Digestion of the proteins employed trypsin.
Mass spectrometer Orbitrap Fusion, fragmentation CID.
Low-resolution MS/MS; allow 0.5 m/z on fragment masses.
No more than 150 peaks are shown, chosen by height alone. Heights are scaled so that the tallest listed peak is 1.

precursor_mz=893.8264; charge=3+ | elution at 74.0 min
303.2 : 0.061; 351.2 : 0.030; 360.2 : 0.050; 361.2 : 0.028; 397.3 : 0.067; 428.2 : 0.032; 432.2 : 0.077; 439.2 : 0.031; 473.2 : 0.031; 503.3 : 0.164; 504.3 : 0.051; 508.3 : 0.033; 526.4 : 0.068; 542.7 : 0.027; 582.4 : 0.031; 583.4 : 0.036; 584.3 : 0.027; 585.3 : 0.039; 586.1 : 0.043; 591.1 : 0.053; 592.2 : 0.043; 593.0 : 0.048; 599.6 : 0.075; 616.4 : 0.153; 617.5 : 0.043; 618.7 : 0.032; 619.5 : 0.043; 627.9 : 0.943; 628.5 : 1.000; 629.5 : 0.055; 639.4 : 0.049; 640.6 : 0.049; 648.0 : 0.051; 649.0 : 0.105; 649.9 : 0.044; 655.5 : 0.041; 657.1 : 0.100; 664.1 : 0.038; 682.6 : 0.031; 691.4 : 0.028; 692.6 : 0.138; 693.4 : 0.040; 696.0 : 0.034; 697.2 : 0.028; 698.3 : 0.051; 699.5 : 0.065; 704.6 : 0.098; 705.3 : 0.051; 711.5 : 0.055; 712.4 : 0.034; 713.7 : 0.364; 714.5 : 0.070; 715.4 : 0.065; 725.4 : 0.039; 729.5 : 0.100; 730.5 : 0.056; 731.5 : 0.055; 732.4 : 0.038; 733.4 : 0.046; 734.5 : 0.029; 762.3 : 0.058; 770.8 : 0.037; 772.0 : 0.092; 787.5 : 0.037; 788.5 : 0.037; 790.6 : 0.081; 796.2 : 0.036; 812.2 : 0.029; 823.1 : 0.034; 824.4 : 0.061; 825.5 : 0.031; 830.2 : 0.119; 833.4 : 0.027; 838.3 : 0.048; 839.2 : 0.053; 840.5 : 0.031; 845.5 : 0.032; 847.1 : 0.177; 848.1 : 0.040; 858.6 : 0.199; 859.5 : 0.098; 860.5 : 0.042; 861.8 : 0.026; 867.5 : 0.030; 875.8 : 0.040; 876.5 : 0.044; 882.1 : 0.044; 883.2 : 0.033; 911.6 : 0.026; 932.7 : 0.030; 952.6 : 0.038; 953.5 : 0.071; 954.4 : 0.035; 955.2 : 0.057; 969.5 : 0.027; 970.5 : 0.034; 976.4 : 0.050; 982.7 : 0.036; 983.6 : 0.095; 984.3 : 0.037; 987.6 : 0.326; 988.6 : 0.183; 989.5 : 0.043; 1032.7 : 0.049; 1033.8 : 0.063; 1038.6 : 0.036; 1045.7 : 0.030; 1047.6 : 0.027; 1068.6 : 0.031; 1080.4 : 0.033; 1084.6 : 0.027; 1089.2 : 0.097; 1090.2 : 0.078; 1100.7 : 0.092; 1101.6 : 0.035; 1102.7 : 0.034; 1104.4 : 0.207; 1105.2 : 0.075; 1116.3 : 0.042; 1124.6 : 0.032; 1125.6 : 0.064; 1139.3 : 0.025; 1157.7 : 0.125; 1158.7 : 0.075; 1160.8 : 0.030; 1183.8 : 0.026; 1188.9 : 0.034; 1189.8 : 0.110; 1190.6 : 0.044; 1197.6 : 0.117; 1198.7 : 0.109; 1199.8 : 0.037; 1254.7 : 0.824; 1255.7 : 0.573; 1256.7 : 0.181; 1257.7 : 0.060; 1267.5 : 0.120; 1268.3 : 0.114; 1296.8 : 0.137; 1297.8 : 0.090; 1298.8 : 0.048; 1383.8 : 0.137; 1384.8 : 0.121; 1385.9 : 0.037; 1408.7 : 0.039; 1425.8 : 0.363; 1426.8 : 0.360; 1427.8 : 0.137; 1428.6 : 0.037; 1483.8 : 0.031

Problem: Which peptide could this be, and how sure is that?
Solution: IDMINQGKSPIVEPGLEELLAEGVK
Confidence: 99%

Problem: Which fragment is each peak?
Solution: 303.2 -> y3; 432.2 -> y4; 503.3 -> y5; 616.4 -> y6; 729.5 -> y7; 858.6 -> y8; 1100.7 -> y10; 1157.7 -> y11; 1254.7 -> y12; 627.9 -> y12^2; 1383.8 -> y13; 692.6 -> y13^2; 1104.4 -> y21^2; 360.2 -> b3; 1084.6 -> b10; 1197.6 -> b11; 1296.8 -> b12; 649.0 -> b12^2; 1425.8 -> b13; 713.7 -> b13^2; 790.6 -> b15^2; 1089.2 -> b20^2; 1267.5 -> b24^2; 711.5 -> y7-H2O; 840.5 -> y8-H2O; 704.6 -> b13-H2O^2; 847.1 -> y16^2 or b16^2; 987.6 -> y9 or b9; 504.3 -> y5 13C; 617.5 -> y6 13C; 712.4 -> y7-H2O 13C; 730.5 -> y7 13C; 859.5 -> y8 13C; 1101.6 -> y10 13C; 1158.7 -> y11 13C; 1198.7 -> b11 13C; 1255.7 -> y12 13C; 1297.8 -> b12 13C; 1384.8 -> y13 13C; 1426.8 -> b13 13C

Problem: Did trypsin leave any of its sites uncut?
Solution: The sequence shows 1: after K8.

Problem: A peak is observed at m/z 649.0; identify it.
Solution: m/z: 649.0 | Ion: b12^2 | Description: the first 12 residues (IDMINQGKSPIV), charge 2+

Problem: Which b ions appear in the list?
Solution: b3, b10, b11, b12, b13, b15, b20 and b24.